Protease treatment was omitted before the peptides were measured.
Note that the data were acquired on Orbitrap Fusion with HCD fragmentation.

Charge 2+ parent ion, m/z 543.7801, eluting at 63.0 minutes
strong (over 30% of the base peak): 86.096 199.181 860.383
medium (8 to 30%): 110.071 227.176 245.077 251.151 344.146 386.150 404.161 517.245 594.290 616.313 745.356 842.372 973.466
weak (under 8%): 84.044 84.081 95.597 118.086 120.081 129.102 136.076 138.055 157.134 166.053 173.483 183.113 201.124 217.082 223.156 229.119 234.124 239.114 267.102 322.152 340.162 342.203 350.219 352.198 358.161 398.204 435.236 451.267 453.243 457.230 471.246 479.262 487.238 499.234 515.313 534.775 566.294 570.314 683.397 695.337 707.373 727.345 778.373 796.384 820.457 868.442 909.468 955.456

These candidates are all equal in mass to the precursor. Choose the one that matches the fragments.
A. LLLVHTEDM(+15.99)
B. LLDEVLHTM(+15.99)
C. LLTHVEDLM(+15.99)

B fits best. Matching the b and y ions to the spectrum gives 5 for A, 15 for B and 5 for C.

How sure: 0.99
Fragment ions: y1 = 166.053 | y2 = 267.102 | y3 = 404.161 | y4 = 517.245 | y5 = 616.313 | y6 = 745.356 | y7 = 860.383 | y8 = 973.466 | y8^2 = 487.238 | b2 = 227.176 | b3 = 342.203 | b4 = 471.246 | b5 = 570.314 | b6 = 683.397 | b7 = 820.457 | y3-CH4SO = 340.162 | y3-H2O = 386.150 | y4-CH4SO = 453.243 | y4-H2O = 499.234 | y6-H2O = 727.345 | y7-CH4SO = 796.384 | y7-H2O = 842.372 | y8-CH4SO = 909.468 | y8-H2O = 955.456 | a2 = 199.181 | precursor-H2O^2 = 534.775 | internal-LD-CO = 201.124 | internal-DE-CO = 217.082 | internal-LH-CO = 223.156 | internal-LD = 229.119 | internal-HT = 239.114 | internal-DE = 245.077 | internal-LH = 251.151 | internal-DEV = 344.146 | internal-VLH = 350.219 | internal-LHT = 352.198 | internal-LDE = 358.161 | internal-VLHT = 451.267 | internal-LDEV = 457.230 | internal-EVLH = 479.262 | immonium E-H2O = 84.044 | immonium L/I = 86.096 | immonium H = 110.071